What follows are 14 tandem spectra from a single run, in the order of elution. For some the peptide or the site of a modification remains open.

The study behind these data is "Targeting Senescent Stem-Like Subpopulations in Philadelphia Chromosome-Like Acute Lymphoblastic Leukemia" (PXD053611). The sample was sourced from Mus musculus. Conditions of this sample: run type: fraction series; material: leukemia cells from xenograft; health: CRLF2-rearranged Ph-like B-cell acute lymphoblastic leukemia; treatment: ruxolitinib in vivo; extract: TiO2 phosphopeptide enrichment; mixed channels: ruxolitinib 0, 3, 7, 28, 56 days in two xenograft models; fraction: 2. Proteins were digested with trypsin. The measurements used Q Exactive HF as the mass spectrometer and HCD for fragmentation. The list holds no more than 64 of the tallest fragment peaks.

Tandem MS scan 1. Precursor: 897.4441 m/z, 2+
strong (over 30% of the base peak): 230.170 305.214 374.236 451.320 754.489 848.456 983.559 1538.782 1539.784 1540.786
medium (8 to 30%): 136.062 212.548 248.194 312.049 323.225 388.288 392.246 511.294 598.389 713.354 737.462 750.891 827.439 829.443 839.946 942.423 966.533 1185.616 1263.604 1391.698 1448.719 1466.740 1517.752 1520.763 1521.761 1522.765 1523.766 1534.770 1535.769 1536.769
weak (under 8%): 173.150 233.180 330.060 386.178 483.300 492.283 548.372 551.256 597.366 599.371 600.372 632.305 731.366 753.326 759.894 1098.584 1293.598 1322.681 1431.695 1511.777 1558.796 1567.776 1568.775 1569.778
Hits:
- [+304.2071]-S[+79.9663]HSDNDRFK[+304.2071]	0.98
Taxon: Mus musculus | Order taken from the database: N5-D6
Assigned peaks: y1 (451.320), y2 (598.389), y3 (754.489), y5 (983.559), y5++ (492.283), y6 (1098.584), y7 (1185.616), y8 (1322.681), y3-NH3 (737.462), y5-NH3 (966.533), b2-H3PO4 (511.294), b4-H3PO4 (713.354), b6-H3PO4 (942.423), parent-H3PO4++ (848.456), int NDR (386.178), tag ion (305.214)

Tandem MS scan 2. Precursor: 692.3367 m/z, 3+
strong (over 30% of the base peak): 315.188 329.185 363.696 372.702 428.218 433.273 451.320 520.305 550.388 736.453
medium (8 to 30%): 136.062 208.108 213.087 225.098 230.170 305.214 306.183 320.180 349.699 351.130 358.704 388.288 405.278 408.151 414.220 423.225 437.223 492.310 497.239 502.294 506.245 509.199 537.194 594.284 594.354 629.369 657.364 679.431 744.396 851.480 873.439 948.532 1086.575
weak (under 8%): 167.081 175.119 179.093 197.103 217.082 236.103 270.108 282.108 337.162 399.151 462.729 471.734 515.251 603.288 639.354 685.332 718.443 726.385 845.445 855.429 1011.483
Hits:
- [+304.2071]-QSHSES[+79.9663]SPDGEVK[+304.2071]	0.70
- [+304.2071]-QSHSESS[+79.9663]PDGEVK[+304.2071]	0.25
Taxon: Mus musculus
Assigned peaks, taking the likeliest candidate: y1 (451.320), y2 (550.388), y3 (679.431), y4 (736.453), y5 (851.480), y6 (948.532), b1 (433.273), b2 (520.305), b3 (657.364), b3++ (329.185), b4 (744.396), b4++ (372.702), b5 (873.439), b5++ (437.223), y4-H2O (718.443), b2-H2O (502.294), b3-H2O (639.354), b3-H2O++ (320.180), b4-H2O (726.385), b4-H2O++ (363.696), b5-H2O (855.429), b5-H2O++ (428.218), b6-H3PO4++ (471.734), b7-H3PO4++ (515.251), a1 (405.278), a2 (492.310), a3 (629.369), a5 (845.445), int SH-CO (197.103), int PD (213.087), int SE (217.082), int SH (225.098), int PDG (270.108), int PDGE (399.151), tag ion (305.214)

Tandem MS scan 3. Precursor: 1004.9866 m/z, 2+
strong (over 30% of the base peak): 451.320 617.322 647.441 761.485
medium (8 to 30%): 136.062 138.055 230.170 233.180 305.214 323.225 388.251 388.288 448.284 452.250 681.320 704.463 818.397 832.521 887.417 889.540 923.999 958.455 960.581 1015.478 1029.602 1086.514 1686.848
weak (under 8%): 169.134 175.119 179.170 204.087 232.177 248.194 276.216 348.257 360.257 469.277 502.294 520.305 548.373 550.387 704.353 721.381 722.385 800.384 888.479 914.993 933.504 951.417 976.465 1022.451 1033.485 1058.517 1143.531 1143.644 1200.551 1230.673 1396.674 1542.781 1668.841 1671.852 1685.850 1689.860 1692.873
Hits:
- [+304.2071]-MNDS[+79.9663]NSSGAGGPVK[+304.2071]	0.50
- [+304.2071]-MNDSNS[+79.9663]SGAGGPVK[+304.2071]	0.30
- [+304.2071]-MNDSNSS[+79.9663]GAGGPVK[+304.2071]	0.15
Taxon: Mus musculus
Assigned peaks, taking the likeliest candidate: y1 (451.320), y2 (550.387), y3 (647.441), y4 (704.463), y5 (761.485), y6 (832.521), y7 (889.540), b7-H3PO4 (1022.451), tag ion (305.214)

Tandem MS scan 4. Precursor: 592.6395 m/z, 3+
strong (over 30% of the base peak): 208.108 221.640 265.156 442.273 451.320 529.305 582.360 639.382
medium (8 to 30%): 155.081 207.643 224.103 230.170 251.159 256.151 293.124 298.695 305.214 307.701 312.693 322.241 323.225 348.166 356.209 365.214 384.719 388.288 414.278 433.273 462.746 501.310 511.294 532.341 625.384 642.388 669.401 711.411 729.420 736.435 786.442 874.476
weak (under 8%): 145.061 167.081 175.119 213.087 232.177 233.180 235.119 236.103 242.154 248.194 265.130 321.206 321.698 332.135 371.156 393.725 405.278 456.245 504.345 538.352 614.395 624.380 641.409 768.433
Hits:
- [+304.2071]-HSLSGSS[+79.9663]PGMK[+304.2071]	0.80
- [+304.2071]-HSLSGS[+79.9663]SPGMK[+304.2071]	0.20
Taxon: Mus musculus
Assigned peaks, taking the likeliest candidate: y1 (451.320), y2 (582.360), y3 (639.382), y4 (736.435), b1 (442.273), b1++ (221.640), b2 (529.305), b2++ (265.156), b3 (642.388), b3++ (321.698), b4 (729.420), b4++ (365.214), b5 (786.442), b5++ (393.725), b2-H2O (511.294), b2-H2O++ (256.151), b3-H2O (624.380), b3-H2O++ (312.693), b4-H2O (711.411), b4-H2O++ (356.209), b5-H2O (768.433), b5-H2O++ (384.719), a1 (414.278), a2 (501.310), a3 (614.395), int SG (145.061), int PG (155.081), tag ion (305.214)

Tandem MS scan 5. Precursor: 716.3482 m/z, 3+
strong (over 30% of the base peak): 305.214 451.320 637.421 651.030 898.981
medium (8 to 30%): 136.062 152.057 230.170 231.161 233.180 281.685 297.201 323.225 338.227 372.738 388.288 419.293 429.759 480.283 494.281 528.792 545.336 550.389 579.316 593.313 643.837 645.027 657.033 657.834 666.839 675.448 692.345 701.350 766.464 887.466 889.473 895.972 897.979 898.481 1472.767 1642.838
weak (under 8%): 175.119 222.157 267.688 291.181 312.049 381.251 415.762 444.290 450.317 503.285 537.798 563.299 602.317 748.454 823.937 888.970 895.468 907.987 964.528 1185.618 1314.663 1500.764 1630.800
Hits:
- [+304.2071]-RTLS[+79.9663]NES[+79.9663]EESVK[+304.2071]	0.50
- [+304.2071]-RTLS[+79.9663]NESEES[+79.9663]VK[+304.2071]	0.45
Taxon: Mus musculus
Assigned peaks, taking the likeliest candidate: y1 (451.320), y2 (550.389), y3 (637.421), y4 (766.464), b1++ (231.161), b2++ (281.685), b3 (675.448), b3++ (338.227), y4-H2O (748.454), y6-H3PO4 (964.528), b2-NH3 (545.336), b4-H3PO4++ (372.738), b5-H3PO4++ (429.759), b6-H3PO4++ (494.281), tag ion (305.214)

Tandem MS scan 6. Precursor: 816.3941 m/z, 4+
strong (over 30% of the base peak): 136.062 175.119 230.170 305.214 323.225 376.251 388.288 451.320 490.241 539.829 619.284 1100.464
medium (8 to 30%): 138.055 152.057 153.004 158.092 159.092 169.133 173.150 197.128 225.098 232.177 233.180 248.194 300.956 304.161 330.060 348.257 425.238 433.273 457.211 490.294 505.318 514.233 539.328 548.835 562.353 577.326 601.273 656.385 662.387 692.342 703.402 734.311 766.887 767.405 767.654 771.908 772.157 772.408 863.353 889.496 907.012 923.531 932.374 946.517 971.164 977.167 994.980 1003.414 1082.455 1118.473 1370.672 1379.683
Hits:
- [+304.2071]-AGGSK[+304.2071]S[+79.9663]PTEEK[+304.2071]PAS[+79.9663]EDEWER	0.98
Order taken from the database: S6-S14
Assigned peaks: y1 (175.119), y2 (304.161), y3 (490.241), y4 (619.284), y5 (734.311), y6 (863.353), b1 (376.251), b2 (433.273), b3 (490.294), b4 (577.326), b5++ (505.318), y1-NH3 (158.092), y4-H2O (601.273), y7-H3PO4 (932.374), y8-H3PO4 (1003.414), y9-H3PO4 (1100.464), y10-H3PO4++ (766.887), y14-H3PO4++ (994.980), y15-H2O++ (1118.473), b6-H3PO4++ (539.829), b9-H3PO4++ (703.402), a1 (348.257), int EK[+304.2071] (562.353), int PTEEK[+304.2071] (889.496), imm W (159.092), tag ion (305.214)

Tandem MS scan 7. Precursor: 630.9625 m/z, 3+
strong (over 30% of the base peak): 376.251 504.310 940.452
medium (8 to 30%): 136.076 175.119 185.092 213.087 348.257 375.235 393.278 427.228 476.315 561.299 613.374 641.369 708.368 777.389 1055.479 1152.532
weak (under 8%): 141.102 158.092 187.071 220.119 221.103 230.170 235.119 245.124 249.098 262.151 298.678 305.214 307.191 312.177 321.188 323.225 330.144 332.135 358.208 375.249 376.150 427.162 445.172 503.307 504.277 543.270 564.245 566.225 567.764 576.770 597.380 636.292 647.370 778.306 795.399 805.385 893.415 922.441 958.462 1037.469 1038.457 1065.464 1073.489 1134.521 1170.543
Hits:
- [+304.2071]-AQHPDYS[+79.9663]FGELSR	0.99
Taxon: Mus musculus | Order taken from the database: P4-D5, Y6-S7
Assigned peaks: y1 (175.119), y2 (262.151), y3 (375.235), y4 (504.277), y5 (561.299), y6 (708.368), b1 (376.251), b2 (504.310), b3 (641.369), b3++ (321.188), b5++ (427.228), y1-NH3 (158.092), y2-NH3 (245.124), y3-NH3 (358.208), y7-H3PO4 (777.389), y8-H3PO4 (940.452), y9-H3PO4 (1055.479), y10-H3PO4 (1152.532), y10-H3PO4++ (576.770), b7-H3PO4++ (543.270), a1 (348.257), a2 (476.315), a3 (613.374), int PD-CO (185.092), int GE (187.071), int PD (213.087), int HP (235.119), int PDY (376.150), imm Y (136.076), tag ion (305.214)

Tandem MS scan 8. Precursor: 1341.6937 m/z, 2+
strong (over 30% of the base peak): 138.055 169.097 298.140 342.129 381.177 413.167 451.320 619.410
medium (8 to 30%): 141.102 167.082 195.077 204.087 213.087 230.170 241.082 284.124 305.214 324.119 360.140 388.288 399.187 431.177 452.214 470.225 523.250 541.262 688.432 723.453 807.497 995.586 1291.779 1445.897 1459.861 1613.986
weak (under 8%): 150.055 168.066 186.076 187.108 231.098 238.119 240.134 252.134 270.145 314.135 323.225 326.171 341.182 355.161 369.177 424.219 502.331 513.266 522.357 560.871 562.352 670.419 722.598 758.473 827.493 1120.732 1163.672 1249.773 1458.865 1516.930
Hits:
- [+42.0106]-SETAPAETAAPAPVEK[+304.2071]S[+79.9663]PAK[+304.2071]	0.99
Order taken from the database: S1-T3, P5-S17
Assigned peaks: y1 (451.320), y2 (522.357), y3 (619.410), b3 (360.140), b4 (431.177), y4-H3PO4 (688.432), y5-H3PO4 (1120.732), y6-H3PO4 (1249.773), y8-H3PO4 (1445.897), y9-H3PO4 (1516.930), y10-H3PO4 (1613.986), y10-H3PO4++ (807.497), y18-H3PO4++ (1163.672), b2-H2O (241.082), b3-H2O (342.129), b4-H2O (413.167), a2 (231.098), int APA (240.134), int TAP-H2O (252.134), int TAP (270.145), int PAE (298.140), int PVE (326.171), int TAPA (341.182), int APAE (369.177), int ETAP (399.187), int PAETA (470.225), int PAETAA (541.262), int PVEK[+304.2071] (758.473), tag ion (305.214)

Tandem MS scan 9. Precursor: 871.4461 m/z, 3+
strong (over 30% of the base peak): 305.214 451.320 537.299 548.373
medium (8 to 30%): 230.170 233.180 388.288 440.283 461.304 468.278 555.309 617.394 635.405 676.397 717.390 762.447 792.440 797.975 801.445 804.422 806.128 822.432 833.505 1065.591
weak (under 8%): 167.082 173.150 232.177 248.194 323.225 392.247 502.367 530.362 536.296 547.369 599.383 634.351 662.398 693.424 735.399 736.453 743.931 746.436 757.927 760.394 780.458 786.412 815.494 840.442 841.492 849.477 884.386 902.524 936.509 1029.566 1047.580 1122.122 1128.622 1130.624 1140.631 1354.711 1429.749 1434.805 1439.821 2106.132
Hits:
- [+304.2071]-YS[+79.9663]PTSPK[+304.2071]YS[+79.9663]PTSPK[+304.2071]	0.50
- [+304.2071]-YSPT[+79.9663]SPK[+304.2071]YS[+79.9663]PTSPK[+304.2071]	0.35
- [+304.2071]-YSPTS[+79.9663]PK[+304.2071]YS[+79.9663]PTSPK[+304.2071]	0.15
Taxon: Mus musculus
Assigned peaks, taking the likeliest candidate: y1 (451.320), y2 (548.373), y3 (635.405), y4 (736.453), y5 (833.505), b1 (468.278), y2-H2O (530.362), y3-H2O (617.394), y5-H2O (815.494), y6-H3PO4 (902.524), y7-H3PO4 (1065.591), y9-H3PO4++ (797.975), y10-H3PO4++ (841.492), b2-H3PO4 (537.299), b3-H3PO4 (634.351), b4-H3PO4 (735.399), b5-H3PO4 (822.432), b7-H3PO4++ (676.397), b8-H3PO4++ (757.927), a1 (440.283), int PK[+304.2071]Y (693.424), int SPK[+304.2071]Y (780.458), tag ion (305.214)

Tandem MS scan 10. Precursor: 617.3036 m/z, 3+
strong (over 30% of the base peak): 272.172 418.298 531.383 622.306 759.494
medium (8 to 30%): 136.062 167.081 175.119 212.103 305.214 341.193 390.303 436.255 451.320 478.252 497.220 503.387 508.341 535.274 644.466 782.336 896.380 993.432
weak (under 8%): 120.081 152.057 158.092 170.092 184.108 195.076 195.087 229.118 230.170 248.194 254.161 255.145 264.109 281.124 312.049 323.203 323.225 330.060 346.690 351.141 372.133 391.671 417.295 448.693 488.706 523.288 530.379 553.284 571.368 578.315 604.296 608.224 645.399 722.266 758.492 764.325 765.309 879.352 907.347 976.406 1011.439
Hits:
- [+304.2071]-LLIDPNC[+57.0215]SGHS[+79.9663]PR	0.99
Taxon: Mus musculus | Order taken from the database: P5-S11
Assigned peaks: y1 (175.119), y2 (272.172), b1 (418.298), b2 (531.383), b3 (644.466), b4 (759.494), y1-NH3 (158.092), y2-H2O (254.161), y2-NH3 (255.145), y3-H3PO4 (341.193), y4-H3PO4 (478.252), y5-H3PO4 (535.274), y6-H3PO4 (622.306), y7-H3PO4 (782.336), y7-H3PO4++ (391.671), y8-H3PO4 (896.380), y8-H3PO4++ (448.693), y9-H3PO4 (993.432), y9-H3PO4++ (497.220), a1 (390.303), a2 (503.387), int PN-CO (184.108), int GH (195.087), int PN (212.103), int ID (229.118), int PNC[+57.0215] (372.133), tag ion (305.214)

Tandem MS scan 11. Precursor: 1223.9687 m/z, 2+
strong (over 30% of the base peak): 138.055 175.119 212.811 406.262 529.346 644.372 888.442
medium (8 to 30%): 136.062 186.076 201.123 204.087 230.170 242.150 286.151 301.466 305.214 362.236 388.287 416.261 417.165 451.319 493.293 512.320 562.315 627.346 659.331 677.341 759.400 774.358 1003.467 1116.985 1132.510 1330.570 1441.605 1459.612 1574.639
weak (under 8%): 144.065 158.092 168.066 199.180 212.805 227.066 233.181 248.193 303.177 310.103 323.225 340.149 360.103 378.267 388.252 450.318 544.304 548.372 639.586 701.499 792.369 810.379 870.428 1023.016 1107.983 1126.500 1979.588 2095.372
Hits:
- [+304.2071]-TSS[+79.9663]DDES[+79.9663]EEDEDDLLQR	0.95
Taxon: Mus musculus | Order taken from the database: S3-E8
Assigned peaks: y1 (175.119), y2 (303.177), y3 (416.261), y4 (529.346), y5 (644.372), y6 (759.400), y7 (888.442), y8 (1003.467), y9 (1132.510), b1 (406.262), b2 (493.293), y1-NH3 (158.092), y2-NH3 (286.151), y4-NH3 (512.320), y5-NH3 (627.346), y7-H2O (870.428), y11-H3PO4 (1330.570), y12-H3PO4 (1459.612), y13-H3PO4 (1574.639), b3-H3PO4 (562.315), b4-H3PO4 (677.341), b5-H3PO4 (792.369), a1 (378.267), int LQ (242.150), int DDE (360.103), tag ion (305.214)

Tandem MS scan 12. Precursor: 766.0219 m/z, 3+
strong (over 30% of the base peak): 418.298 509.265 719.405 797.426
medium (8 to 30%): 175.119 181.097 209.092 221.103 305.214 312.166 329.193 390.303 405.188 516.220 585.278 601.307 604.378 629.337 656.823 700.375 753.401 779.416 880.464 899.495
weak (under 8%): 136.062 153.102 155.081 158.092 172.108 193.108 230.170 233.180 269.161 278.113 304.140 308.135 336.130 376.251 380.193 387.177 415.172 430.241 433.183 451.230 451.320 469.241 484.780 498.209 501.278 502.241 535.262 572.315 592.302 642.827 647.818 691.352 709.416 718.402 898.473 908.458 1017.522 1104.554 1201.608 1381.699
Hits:
- [+304.2071]-IWDPT[+79.9663]PSHT[+79.9663]PAGAATPGR	0.95
Taxon: Mus musculus | Order taken from the database: P4-T9, P16-G17
Assigned peaks: y1 (175.119), y3 (329.193), y4 (430.241), y5 (501.278), y6 (572.315), y7 (629.337), y8 (700.375), y9 (797.426), b1 (418.298), b2 (604.378), b3 (719.405), y1-NH3 (158.092), y3-NH3 (312.166), y9-H2O (779.416), y10-H3PO4 (880.464), y11-H3PO4 (1017.522), y11-H3PO4++ (509.265), y12-H3PO4 (1104.554), y13-H3PO4 (1201.608), y13-H3PO4++ (601.307), b5-H3PO4 (899.495), a1 (390.303), int PG (155.081), int PAGAAT (469.241), tag ion (305.214)

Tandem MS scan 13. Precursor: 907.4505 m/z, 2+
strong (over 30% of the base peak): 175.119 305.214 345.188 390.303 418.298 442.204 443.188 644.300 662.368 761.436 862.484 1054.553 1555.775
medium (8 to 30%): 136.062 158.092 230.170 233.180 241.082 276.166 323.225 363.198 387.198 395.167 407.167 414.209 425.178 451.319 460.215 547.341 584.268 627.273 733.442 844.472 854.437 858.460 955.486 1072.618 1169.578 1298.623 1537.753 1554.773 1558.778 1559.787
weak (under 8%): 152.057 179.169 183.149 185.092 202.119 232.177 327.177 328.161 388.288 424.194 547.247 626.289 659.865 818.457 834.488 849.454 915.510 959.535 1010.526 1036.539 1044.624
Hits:
- [+304.2071]-IEDVTPIPSDS[+79.9663]TR	0.85
- [+304.2071]-IEDVTPIPS[+79.9663]DSTR	0.10
Taxon: Mus musculus | Order taken from the database: P8-S11
Assigned peaks, taking the likeliest candidate: y1 (175.119), y2 (276.166), b1 (418.298), b2 (547.341), b3 (662.368), b4 (761.436), b5 (862.484), b6 (959.535), b7 (1072.618), y1-NH3 (158.092), y3-H3PO4 (345.188), y4-H3PO4 (460.215), y5-H3PO4 (547.247), y6-H3PO4 (644.300), y8-H3PO4 (854.437), y9-H3PO4 (955.486), y10-H3PO4 (1054.553), y11-H3PO4 (1169.578), y12-H3PO4 (1298.623), b5-H2O (844.472), a1 (390.303), a4 (733.442), a5 (834.488), a7 (1044.624), parent-H3PO4++ (858.460), int PS (185.092), tag ion (305.214)

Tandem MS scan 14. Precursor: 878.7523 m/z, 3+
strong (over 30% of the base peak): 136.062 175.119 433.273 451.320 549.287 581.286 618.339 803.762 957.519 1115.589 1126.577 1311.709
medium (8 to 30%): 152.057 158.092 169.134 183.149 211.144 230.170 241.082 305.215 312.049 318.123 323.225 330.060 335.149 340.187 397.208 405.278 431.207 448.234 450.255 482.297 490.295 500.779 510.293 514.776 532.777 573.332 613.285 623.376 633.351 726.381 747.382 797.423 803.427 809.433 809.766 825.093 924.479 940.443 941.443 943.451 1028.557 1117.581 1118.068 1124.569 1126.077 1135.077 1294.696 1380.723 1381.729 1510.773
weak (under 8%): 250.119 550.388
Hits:
- [+304.2071]-QGM[+15.9949]SM[+15.9949]RES[+79.9663]PVSAPLEGLIC[+57.0215]R	0.90
- [+304.2071]-QGM[+15.9949]S[+79.9663]M[+15.9949]RESPVSAPLEGLIC[+57.0215]R	0.10
Taxon: Mus musculus | Order taken from the database: M3-S8, P9-V10, P13-L14, G16-L17
Assigned peaks, taking the likeliest candidate: y1 (175.119), y2 (335.149), y3 (448.234), y5 (618.339), y6 (747.382), y8 (957.519), y9 (1028.557), y10 (1115.589), y12 (1311.709), b1 (433.273), b2 (490.295), y1-NH3 (158.092), y2-NH3 (318.123), y3-NH3 (431.207), y10-H2O++ (549.287), y13-H3PO4 (1380.723), b3-CH4SO (573.332), b8-H3PO4++ (613.285), a1 (405.278), int PL-CO (183.149), int PL (211.144), int PLE (340.187), int PLEG (397.208), int PLEGL (510.293), int PLEGLI (623.376), tag ion (305.215), y13-H3PO4 M+1 (1381.729)